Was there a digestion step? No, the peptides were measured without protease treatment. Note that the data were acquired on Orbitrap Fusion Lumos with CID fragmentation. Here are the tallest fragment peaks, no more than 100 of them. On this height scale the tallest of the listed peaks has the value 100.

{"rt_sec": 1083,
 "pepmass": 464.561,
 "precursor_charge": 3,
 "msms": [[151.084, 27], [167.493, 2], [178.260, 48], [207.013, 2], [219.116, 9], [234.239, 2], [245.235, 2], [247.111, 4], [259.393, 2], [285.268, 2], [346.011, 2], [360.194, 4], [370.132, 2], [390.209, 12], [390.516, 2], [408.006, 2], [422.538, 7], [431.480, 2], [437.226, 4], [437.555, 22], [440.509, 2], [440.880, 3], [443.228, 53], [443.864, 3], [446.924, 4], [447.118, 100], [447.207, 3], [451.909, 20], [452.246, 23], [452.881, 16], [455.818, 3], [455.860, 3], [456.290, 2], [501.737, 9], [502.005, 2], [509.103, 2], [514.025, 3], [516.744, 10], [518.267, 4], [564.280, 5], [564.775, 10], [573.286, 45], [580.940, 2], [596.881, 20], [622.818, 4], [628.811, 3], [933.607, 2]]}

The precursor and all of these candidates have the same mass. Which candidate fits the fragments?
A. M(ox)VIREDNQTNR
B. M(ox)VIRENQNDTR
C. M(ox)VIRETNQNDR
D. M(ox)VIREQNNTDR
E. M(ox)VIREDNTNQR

M(ox)VIREDNQTNR, labeled A.

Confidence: 0.99
Fragment annotation: 390.209 -> y3, 518.267 -> y4, 516.744 -> y8(2+), 573.286 -> y9(2+), 622.818 -> y10(2+), 247.111 -> b2, 360.194 -> b3, 501.737 -> b8(2+), 564.280 -> y9-H2O(2+), 564.775 -> y9-NH3(2+), 219.116 -> a2, 443.228 -> precursor-CH4SO(3+)